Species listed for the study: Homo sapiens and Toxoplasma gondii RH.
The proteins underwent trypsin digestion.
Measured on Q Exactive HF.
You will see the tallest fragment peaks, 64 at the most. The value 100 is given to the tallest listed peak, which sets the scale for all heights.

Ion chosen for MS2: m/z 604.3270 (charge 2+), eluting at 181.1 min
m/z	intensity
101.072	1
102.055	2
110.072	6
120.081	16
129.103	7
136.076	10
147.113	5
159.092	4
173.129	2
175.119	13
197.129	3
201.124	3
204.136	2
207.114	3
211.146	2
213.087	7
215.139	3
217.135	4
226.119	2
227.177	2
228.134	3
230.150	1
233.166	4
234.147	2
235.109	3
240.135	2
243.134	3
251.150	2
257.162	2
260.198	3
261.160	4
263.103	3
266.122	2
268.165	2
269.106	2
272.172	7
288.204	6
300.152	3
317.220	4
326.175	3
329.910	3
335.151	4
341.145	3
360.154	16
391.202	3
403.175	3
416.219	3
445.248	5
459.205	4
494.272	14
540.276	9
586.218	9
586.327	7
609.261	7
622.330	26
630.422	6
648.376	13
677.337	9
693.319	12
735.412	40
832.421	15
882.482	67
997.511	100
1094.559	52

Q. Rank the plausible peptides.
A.
1) LPDFLQGVYR (99%)

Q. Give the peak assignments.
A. y1 (175.119) | y4 (494.272) | y5 (622.330) | y6 (735.412) | y7 (882.482) | y8 (997.511) | y9 (1094.559) | b2 (211.146) | b3 (326.175) | b5 (586.327) | PD internal (213.087) | FL-CO internal (233.166) | DF-CO internal (235.109) | FL internal (261.160) | DF internal (263.103) | PDF internal (360.154) | immonium Q (101.072) | immonium F (120.081) | immonium Y (136.076)

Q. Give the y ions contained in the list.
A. y1, y4, y5, y6, y7, y8 and y9.